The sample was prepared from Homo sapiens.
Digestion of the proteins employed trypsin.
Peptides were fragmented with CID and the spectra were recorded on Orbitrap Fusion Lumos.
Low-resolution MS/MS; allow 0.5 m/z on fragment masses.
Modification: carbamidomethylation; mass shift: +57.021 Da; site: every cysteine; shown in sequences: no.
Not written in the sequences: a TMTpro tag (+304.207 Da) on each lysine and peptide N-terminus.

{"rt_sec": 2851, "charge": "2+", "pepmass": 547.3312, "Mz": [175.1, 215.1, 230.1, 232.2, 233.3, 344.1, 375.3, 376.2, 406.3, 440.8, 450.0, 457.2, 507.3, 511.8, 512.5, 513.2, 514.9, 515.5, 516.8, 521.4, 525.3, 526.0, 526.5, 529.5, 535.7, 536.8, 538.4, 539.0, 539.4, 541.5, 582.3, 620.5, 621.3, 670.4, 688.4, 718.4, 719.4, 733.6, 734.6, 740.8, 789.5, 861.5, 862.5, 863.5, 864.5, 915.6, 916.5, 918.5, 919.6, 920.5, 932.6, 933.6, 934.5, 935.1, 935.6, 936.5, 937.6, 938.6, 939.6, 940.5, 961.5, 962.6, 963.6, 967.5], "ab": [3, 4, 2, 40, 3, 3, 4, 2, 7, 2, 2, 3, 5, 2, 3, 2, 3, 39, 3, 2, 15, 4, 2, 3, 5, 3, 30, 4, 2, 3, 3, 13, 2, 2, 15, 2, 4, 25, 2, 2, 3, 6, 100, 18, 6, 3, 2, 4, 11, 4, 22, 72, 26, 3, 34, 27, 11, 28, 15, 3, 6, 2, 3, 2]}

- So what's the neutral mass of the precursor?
  1092.648 Da, from (m/z − 1.00728) × 2.

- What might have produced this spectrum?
  TTIIEGR
Confidence in the match: secure, 98%
Could also be: n/a

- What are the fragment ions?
  175.1 [y1], 215.1 [y2-NH3], 232.2 [y2], 344.1 [y3-NH3], 406.3 [b1], 507.3 [b2], 538.4 [prec-H2O++], 620.5 [b3], 621.3 [b3 13C], 670.4 [y6-H2O], 688.4 [y6], 733.6 [b4], 734.6 [b4 13C], 862.5 [b5], 863.5 [b5 13C], 919.6 [b6], 920.5 [b6 13C]

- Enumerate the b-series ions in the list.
  b1, b2, b3, b4, b5 and b6.

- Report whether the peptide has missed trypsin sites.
  Zero missed sites.

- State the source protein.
  Large ribosomal subunit protein mL66 (MRPS18A, Q9NVS2), residues 46 to 52.

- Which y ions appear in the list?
  y1, y2 and y6.